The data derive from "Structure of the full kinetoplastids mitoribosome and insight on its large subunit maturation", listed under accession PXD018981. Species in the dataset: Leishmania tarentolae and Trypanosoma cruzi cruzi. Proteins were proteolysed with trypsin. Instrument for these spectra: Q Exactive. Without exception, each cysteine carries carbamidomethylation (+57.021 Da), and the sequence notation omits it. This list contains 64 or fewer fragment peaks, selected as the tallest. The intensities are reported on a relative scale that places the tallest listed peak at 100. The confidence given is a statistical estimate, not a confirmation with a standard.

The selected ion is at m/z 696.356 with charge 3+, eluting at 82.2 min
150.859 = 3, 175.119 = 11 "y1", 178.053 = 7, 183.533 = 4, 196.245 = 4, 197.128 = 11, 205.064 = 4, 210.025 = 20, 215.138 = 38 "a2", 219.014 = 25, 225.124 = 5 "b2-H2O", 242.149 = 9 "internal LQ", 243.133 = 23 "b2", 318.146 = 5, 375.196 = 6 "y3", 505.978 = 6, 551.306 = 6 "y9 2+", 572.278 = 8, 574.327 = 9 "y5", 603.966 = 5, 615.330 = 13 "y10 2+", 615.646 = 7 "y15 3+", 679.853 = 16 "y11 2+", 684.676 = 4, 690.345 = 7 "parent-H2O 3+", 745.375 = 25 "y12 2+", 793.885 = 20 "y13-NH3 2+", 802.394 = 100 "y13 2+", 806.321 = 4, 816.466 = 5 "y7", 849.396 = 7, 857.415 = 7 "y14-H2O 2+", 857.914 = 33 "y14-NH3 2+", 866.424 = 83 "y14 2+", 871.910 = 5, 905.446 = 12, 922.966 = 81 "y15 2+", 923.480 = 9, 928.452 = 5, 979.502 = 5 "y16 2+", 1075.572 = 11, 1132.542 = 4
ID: ELLQNMEQREEIAKAER 99%
PTMs: none
Molecular formula: C86H147N27O31S
Calculated mass: 2086.0477 Da
Explained intensity: 76%
Cleavages seen: 12 of 16
Measured neutral mass: 2086.046 Da
Residues whose order the peaks leave open: R9-E10, E11-I12, A13-K14, A15-E16